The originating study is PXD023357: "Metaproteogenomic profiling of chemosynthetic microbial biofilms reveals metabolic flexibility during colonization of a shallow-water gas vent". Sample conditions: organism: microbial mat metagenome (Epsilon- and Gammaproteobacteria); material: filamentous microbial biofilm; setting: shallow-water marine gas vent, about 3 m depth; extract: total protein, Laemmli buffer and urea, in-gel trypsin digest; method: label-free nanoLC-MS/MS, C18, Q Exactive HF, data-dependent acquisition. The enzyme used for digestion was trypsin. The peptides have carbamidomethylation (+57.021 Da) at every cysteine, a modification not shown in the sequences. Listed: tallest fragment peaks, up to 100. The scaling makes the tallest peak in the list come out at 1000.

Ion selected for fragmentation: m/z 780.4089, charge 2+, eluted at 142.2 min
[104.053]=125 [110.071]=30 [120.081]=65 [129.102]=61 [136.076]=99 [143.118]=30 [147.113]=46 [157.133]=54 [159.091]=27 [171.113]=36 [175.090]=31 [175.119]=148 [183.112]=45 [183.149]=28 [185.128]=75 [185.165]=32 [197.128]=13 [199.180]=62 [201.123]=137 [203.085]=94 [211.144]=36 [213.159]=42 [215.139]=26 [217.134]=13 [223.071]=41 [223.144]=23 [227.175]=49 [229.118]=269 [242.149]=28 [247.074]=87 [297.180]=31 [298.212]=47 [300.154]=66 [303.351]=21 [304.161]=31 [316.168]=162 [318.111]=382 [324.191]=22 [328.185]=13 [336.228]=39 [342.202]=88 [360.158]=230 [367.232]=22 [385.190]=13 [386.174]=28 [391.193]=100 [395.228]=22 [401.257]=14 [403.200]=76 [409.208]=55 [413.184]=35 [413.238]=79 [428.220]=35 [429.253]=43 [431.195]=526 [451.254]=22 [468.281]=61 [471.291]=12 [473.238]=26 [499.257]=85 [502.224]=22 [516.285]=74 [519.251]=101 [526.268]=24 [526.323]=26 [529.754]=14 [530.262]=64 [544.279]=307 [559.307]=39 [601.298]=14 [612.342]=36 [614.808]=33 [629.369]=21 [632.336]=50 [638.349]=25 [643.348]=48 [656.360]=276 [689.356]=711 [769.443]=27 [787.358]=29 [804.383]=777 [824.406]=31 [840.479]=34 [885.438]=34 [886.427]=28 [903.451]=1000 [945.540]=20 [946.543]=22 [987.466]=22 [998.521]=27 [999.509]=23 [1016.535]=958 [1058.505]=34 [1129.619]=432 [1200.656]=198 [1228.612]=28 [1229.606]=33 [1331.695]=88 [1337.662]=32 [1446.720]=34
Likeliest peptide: LDMALLVDGLQSER
Reliability: low
Not ruled out: IDMALLVDGLQSER, low
Peak annotations for the first candidate:
175.119	y1+
304.161	y2+
391.193	y3+
519.251	y4+
632.336	y5+
689.356	y6+
804.383	y7+
903.451	y8+
1016.535	y9+
1129.619	y10+
1200.656	y11+
1331.695	y12+
1446.720	y13+
229.118	b2+
360.158	b3+
431.195	b4+
544.279	b5+
502.224	y4-NH3+
787.358	y7-NH3+
885.438	y8-H2O+
886.427	y8-NH3+
998.521	y9-H2O+
999.509	y9-NH3+
413.184	b4-H2O+
526.268	b5-H2O+
201.123	a2+
403.200	a4+
516.285	a5+
143.118	internal GL-CO
157.133	internal AL-CO
171.113	internal GL
175.090	internal MA-CO
185.128	internal AL
185.165	internal LV-CO
199.180	internal LL-CO
203.085	internal MA
213.159	internal LV
227.175	internal LL
242.149	internal LQ
247.074	internal DM
298.212	internal ALL
316.168	internal MAL
318.111	internal DMA
328.185	internal LVD
429.253	internal MALL
104.053	immonium M